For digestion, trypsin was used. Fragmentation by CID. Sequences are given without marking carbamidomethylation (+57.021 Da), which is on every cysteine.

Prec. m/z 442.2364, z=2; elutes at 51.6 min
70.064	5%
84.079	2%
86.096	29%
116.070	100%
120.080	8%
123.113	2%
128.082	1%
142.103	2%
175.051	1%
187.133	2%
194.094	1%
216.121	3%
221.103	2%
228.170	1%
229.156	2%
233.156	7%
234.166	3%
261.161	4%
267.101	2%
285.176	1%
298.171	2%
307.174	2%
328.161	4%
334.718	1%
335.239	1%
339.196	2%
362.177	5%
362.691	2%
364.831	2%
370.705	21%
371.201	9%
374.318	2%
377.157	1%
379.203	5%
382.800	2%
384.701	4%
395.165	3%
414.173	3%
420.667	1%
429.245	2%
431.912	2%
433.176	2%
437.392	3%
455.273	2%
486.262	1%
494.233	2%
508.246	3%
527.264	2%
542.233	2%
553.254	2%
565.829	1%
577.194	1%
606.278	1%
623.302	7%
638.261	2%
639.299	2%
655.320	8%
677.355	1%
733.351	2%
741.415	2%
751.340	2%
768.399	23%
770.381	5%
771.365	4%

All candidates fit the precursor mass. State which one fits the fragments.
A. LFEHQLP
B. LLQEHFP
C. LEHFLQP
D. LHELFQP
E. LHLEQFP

Choice A (LFEHQLP). Totals of matched b and y ions: 10 for A, 4 for B, 5 for C, 4 for D and 4 for E.

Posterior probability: 0.85
Peak labels:
Imm-P 70.064
Imm-L/I 86.096
y1 116.070
Imm-F 120.080
y2 229.156
b2 261.161
b5²⁺ 328.161
internal EHQ-H2O 377.157
b6²⁺ 384.701
internal EHQ 395.165
internal FEH 414.173
internal EHQL 508.246
b4 527.264
internal FEHQ 542.233
y5-NH3 606.278
y5 623.302
b5 655.320
b6 768.399
y6 770.381